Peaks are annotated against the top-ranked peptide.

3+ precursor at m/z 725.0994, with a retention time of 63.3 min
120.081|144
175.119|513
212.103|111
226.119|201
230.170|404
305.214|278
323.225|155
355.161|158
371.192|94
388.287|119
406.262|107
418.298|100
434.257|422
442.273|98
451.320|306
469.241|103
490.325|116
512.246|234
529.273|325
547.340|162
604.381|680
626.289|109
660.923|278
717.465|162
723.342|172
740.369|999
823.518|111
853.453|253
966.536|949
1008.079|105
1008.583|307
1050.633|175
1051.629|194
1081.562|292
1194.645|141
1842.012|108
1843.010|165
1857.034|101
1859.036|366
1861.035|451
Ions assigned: 175.119 y1+ | 212.103 internal PN | 226.119 internal PQ | 305.214 tag ion | 355.161 internal PQE | 406.262 a1+ | 434.257 b1+ | 490.325 b3++ | 512.246 y4-NH3+ | 529.273 y4+ | 547.340 b2+ | 604.381 b5++ | 626.289 y5-NH3+ | 660.923 b6++ | 717.465 b7++ | 723.342 y6-NH3+ | 740.369 y6+ | 853.453 y7+ | 966.536 y8+ | 1081.562 y9+ | 1194.645 y10+
Proposed peptide: [TMTpro]-ELK[TMTpro]IDIIPNPQER (prob. 99%)
Modifications: a TMTpro tag on the N-terminus and a TMTpro tag on K3; Molecular formula: C85[13C]14H167N21[15N]4O28; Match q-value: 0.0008; Precursor neutral mass: 2172.276 Da

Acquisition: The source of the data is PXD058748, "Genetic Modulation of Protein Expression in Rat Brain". The sample material stems from Rattus norvegicus. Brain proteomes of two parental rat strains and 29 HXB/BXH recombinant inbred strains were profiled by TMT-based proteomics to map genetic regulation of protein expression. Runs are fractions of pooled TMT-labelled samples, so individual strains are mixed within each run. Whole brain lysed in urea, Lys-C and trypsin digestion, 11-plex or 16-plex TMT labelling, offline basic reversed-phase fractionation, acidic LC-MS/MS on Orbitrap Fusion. Experimental condition: material: whole brain. The protein sample was treated with trypsin for digestion. The mass spectrometer used was Orbitrap Fusion, with HCD as the fragmentation method.